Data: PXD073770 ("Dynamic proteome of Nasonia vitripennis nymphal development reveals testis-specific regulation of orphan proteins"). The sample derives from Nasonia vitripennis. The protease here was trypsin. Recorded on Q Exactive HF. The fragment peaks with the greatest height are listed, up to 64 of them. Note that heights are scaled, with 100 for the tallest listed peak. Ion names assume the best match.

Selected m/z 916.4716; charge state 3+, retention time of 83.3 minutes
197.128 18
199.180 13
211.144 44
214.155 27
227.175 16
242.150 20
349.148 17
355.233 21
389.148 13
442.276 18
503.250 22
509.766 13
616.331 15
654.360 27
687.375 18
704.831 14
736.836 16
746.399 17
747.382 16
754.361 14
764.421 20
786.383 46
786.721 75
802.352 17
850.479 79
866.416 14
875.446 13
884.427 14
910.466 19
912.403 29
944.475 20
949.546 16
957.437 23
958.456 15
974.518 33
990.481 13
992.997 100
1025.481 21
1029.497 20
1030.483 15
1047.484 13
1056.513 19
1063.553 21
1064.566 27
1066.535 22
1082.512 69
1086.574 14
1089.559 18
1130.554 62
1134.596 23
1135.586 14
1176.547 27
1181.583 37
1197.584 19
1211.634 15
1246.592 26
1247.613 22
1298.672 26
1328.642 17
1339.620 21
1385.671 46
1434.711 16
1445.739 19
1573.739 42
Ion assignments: y8 = 974.518, y13 = 1434.711, y17 2+ = 944.475, y18 2+ +P = 992.997, y19 2+ +F = 1066.535, b2 +QL = 242.150, b3 +L = 355.233, b6-NH3 = 746.399, a2 = 214.155, prec-H2O 3+ = 910.466
Call: QLLFNFPPDQITSSGQPFWSGPKR
Confidence in the match: 0.90
Competing matches: none in contention
Molecular formula: C128H187N33O35
Monoisotopic mass: 2746.3867 Da
Matched intensity: 18%
Bonds covered: 7 of 23
Source protein: E1 ubiquitin-activating enzyme (A0A7M7T829)
Position in protein: 720-743
Species: Nasonia vitripennis
Measured neutral mass: 2746.393 Da
Looks chimeric with: EC(+57.02)VFSFDVPVPDVPAR (2+), giving b3 = 389.148, y4 = 442.276, y6 = 654.360, y8 = 850.479, y9 = 949.546, y10 = 1064.566, y11 = 1211.634, y12 = 1298.672, y13 = 1445.739